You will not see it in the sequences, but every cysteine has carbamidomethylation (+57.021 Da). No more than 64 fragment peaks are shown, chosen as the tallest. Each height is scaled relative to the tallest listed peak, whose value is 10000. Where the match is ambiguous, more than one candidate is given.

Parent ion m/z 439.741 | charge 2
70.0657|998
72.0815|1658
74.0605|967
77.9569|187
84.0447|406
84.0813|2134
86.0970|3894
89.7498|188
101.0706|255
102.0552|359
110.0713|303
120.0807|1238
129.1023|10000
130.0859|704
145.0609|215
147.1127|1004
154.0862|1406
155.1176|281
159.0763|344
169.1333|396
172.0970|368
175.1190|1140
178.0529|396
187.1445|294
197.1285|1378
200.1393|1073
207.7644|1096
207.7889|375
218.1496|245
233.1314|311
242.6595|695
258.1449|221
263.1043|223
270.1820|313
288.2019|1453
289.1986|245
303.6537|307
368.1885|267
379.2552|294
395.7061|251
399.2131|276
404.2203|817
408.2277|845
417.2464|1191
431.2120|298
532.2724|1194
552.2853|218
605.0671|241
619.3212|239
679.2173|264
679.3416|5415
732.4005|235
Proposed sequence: AKFDELR, 99%
Modifications: none; Formula: C39H63N11O12; Calculated monoisotopic mass: 877.4658 Da; Bonds covered: 6 of 6; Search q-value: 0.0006; Source protein: Peptidase/hydrolase (RAM_25245, A0A9R0NZG3); Protein positions: 298-304; Protein's organism: Amycolatopsis mediterranei; Neutral mass: 877.467 Da
Peak annotations: 175.1190 is y1+ | 288.2019 is y2+ | 417.2464 is y3+ | 532.2724 is y4+ | 679.3416 is y5+ | 404.2203 is y6++ | 200.1393 is b2+ | 395.7061 is y6-NH3++ | 84.0447 is imm. E-H2O | 84.0813 is imm. K-NH3 | 86.0970 is imm. L/I | 102.0552 is imm. E | 120.0807 is imm. F

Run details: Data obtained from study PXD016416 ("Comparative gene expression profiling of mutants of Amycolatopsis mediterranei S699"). The biological source of the sample is Amycolatopsis mediterranei S699. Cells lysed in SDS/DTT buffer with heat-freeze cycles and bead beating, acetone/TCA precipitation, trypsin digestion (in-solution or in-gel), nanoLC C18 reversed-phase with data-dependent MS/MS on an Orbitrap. Recorded for this sample: material: cells. Digestion of the proteins employed trypsin. Spectrometer: Q Exactive.